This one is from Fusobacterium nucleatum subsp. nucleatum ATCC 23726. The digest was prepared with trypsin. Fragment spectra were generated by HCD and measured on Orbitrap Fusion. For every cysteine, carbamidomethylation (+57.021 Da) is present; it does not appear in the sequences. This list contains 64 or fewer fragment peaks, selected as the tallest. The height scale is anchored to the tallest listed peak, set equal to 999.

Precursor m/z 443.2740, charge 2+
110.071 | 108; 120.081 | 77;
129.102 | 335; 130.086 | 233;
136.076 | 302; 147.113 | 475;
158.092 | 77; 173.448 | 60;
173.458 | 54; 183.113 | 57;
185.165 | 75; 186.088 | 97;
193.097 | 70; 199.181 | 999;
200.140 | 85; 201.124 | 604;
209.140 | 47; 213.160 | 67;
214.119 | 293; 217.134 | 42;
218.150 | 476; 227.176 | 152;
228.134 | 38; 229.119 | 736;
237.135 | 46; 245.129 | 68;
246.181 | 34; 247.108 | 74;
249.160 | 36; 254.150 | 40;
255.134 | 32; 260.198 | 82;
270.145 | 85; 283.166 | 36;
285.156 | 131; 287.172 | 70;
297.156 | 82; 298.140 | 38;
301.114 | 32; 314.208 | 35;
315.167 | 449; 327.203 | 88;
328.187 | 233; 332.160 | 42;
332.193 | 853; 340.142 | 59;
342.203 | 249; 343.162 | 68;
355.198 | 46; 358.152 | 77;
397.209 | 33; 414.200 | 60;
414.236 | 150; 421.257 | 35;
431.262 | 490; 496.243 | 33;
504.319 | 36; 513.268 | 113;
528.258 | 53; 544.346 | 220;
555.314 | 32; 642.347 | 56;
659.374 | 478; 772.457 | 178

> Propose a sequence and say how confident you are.
* ILDIVNAK, probability 99%

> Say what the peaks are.
y1-H2O+ at 129.102 | y1-NH3+ at 130.086 | y1+ at 147.113 | int(NA-CO) at 158.092 | int(IV-CO) at 185.165 | int(NA) at 186.088 | a2+ at 199.181 | y2-H2O+ at 200.140 | y2-NH3+ at 201.124 | int(IV) at 213.160 | int(VN) at 214.119 | y2+ at 218.150 | b2+ at 227.176 | int(LD) at 229.119 | int(VNA) at 285.156 | a3+ at 314.208 | y3-NH3+ at 315.167 | int(IVN) at 327.203 | int(DIV) at 328.187 | y3+ at 332.193 | b3+ at 342.203 | y4-NH3+ at 414.236 | y4+ at 431.262 | y5+ at 544.346 | y6-NH3+ at 642.347 | y6+ at 659.374 | y7+ at 772.457